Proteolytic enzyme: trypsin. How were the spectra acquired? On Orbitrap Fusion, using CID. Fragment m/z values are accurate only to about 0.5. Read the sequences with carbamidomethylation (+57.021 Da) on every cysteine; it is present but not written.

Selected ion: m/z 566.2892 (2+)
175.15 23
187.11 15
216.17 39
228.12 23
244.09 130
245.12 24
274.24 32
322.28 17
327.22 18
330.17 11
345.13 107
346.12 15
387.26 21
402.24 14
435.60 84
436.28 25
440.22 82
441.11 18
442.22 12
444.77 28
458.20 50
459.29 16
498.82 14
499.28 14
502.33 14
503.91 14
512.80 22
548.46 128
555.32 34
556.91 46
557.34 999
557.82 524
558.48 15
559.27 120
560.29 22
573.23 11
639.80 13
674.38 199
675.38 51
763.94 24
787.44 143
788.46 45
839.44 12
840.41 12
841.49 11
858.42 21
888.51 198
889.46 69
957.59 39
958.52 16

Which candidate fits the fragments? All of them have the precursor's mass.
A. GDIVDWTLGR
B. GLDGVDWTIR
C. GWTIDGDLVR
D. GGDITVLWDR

GWTIDGDLVR, listed as C. Matched b and y ions by option: 4 for A, 5 for B, 15 for C and 3 for D.

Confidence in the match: firm
Ion assignments: 557.34 (prec-18^2) | 674.38 (y6) | 888.51 (y8) | 787.44 (y7) | 244.09 (b2) | 559.27 (y5) | 345.13 (b3) | 440.22 (b4-18) | 889.46 (y8+i) | 675.38 (y6+i) | 458.20 (b4) | 788.46 (y7+i) | 216.17 (a2) | 957.59 (b9) | 555.32 (b5-18) | 274.24 (y2) | 444.77 (y8^2) | 175.15 (y1) | 560.29 (y5+i) | 387.26 (y3) | 858.42 (b8) | 441.11 (b4-18+i) | 459.29 (b4+i) | 958.52 (b9+i) | 502.33 (y4)